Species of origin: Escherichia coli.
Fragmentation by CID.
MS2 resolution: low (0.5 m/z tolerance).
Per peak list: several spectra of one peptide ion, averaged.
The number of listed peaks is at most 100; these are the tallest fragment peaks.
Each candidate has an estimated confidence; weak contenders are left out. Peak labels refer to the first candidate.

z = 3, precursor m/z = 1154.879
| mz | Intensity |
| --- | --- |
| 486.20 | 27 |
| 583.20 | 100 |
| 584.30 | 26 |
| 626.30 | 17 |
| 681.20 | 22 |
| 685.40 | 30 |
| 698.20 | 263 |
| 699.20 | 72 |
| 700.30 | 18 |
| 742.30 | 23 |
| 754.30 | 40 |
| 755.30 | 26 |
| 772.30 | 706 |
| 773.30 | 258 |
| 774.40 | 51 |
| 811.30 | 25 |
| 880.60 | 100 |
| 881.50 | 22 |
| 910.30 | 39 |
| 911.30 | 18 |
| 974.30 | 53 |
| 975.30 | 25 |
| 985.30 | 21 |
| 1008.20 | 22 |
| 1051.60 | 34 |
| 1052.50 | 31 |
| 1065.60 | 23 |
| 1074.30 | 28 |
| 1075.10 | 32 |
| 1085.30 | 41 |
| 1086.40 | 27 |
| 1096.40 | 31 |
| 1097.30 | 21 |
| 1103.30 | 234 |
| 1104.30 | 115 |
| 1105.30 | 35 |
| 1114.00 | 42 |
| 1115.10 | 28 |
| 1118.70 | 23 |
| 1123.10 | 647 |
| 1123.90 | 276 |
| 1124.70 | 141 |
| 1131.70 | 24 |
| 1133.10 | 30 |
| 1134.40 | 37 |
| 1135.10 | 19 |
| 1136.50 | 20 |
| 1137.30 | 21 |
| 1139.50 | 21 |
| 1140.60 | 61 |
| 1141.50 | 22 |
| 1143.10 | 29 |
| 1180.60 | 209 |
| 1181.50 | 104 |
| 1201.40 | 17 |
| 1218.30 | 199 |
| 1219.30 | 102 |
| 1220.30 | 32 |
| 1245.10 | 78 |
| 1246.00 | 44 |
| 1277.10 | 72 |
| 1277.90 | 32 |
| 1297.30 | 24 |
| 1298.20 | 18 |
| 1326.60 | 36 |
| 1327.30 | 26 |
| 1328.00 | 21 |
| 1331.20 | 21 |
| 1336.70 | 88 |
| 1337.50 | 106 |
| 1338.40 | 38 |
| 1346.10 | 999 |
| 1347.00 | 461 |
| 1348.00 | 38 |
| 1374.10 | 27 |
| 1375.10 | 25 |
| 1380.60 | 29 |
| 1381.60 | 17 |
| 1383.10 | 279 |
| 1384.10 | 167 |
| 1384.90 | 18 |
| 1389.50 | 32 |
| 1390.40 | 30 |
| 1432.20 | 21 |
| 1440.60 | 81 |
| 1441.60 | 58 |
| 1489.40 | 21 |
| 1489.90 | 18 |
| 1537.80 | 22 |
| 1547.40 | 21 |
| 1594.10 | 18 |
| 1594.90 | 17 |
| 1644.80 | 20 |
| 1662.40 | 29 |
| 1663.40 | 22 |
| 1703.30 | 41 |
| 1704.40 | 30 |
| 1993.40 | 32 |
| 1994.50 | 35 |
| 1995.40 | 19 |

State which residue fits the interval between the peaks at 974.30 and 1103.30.
The residue matching the gap of 129.00 is glutamate (E), residue mass 129.04.

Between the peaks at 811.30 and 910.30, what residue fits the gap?
The difference is 99.00, which corresponds to valine (V), residue mass 99.07.

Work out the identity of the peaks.
685.40 y(6), 772.30 y(7) +S, 974.30 y(9) +SD, 1103.30 y(10) +E, 1218.30 y(11) +D, 1277.10 y(22)²⁺, 1326.60 y(23)²⁺ +V, 1383.10 y(24)²⁺ +I, 1440.60 y(25)²⁺ +D, 583.20 b(5), 698.20 b(6) +D, 811.30 b(7) +I, 910.30 b(8) +V, 1096.40 b(9) +W, 880.60 b(15)²⁺, 1065.60 b(18)²⁺ +PLC[+57.0215], 1123.10 b(19)²⁺ +D, 1180.60 b(20)²⁺ +D, 1245.10 b(21)²⁺ +E, 1346.10 b(23)²⁺ +SD, 1389.50 b(24)²⁺ +S, 1537.80 b(27)²⁺ +PQA, 1644.80 b(29)²⁺ +IT, 754.30 y(7)-H2O, 1337.50 b(23)-NH3²⁺ or b(23)-H2O²⁺, 584.30 b(5)+i, 699.20 b(6)+i, 773.30 y(7)+i, 911.30 b(8)+i, 975.30 y(9)+i, 1097.30 b(9)+i, 1104.30 y(10)+i, 1219.30 y(11)+i

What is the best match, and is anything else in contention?
Q[-17.0265]LSRDDIVWTYSGVRPLC[+57.0215]DDESDSPQAITR
Posterior probability: 99%
Next best: nothing close

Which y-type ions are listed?
y6, y7, y9, y10, y11, y22, y23, y24 and y25.